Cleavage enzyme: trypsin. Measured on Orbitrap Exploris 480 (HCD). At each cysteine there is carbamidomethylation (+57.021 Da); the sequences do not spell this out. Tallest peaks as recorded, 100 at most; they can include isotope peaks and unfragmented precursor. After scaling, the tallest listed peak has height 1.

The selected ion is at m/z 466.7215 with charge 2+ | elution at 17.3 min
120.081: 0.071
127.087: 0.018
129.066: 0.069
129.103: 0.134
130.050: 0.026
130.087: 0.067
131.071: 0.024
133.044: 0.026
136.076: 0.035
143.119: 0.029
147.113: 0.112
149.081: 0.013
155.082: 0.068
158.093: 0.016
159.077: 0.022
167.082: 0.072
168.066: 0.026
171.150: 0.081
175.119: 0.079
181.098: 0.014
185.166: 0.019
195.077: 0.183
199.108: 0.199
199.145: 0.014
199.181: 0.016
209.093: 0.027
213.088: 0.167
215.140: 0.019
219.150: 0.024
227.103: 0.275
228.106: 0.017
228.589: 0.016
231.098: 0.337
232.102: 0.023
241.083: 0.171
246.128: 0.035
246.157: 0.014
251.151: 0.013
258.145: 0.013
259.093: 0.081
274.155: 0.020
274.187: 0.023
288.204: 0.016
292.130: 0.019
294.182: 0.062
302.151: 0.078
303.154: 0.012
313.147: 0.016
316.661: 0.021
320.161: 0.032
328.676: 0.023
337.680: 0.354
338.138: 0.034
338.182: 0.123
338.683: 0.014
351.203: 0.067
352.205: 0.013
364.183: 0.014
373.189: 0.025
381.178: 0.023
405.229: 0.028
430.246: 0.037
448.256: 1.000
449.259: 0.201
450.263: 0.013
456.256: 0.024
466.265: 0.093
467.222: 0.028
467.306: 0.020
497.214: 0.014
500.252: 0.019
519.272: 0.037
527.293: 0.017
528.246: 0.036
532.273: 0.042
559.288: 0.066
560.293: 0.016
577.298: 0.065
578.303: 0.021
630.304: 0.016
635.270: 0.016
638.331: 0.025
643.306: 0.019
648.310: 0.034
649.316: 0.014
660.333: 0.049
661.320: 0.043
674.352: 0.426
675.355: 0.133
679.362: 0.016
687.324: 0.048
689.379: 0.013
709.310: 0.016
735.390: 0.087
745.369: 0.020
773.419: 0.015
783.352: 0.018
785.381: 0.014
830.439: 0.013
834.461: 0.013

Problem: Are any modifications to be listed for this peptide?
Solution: No, nothing to report.

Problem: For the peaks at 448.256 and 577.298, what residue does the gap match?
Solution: The difference is 129.042, which corresponds to glutamate (E), residue mass 129.043.

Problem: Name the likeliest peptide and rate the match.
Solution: EEPEPGFK (99%)

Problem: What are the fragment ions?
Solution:
m/z 120.081: immonium F
m/z 127.087: internal PG-CO
m/z 129.103: y1-H2O
m/z 130.087: y1-NH3
m/z 147.113: y1
m/z 155.082: internal PG
m/z 199.108: internal EP-CO
m/z 209.093: internal EP-H2O
m/z 227.103: internal EP
m/z 228.106: internal EP 13C
m/z 231.098: a2
m/z 232.102: a2 13C
m/z 241.083: b2-H2O
m/z 259.093: b2
m/z 294.182: y2
m/z 302.151: internal PGF
m/z 303.154: internal PGF 13C
m/z 328.676: y6-H2O++
m/z 337.680: y6++
m/z 338.138: b3-H2O
m/z 338.182: y6++ 13C
m/z 338.683: y6++ 13C2
m/z 351.203: y3
m/z 352.205: y3 13C
m/z 381.178: internal PEPG
m/z 430.246: y4-H2O
m/z 448.256: y4
m/z 449.259: y4 13C
m/z 450.263: y4 13C2
m/z 528.246: internal PEPGF
m/z 559.288: y5-H2O
m/z 560.293: y5-H2O 13C
m/z 577.298: y5
m/z 578.303: y5 13C
m/z 674.352: y6
m/z 675.355: y6 13C
m/z 785.381: y7-H2O

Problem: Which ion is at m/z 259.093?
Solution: Assignment for m/z 259.093: b2, i.e. the first 2 residues (EE), charge 1+.

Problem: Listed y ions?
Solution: y1, y2, y3, y4, y5 and y6.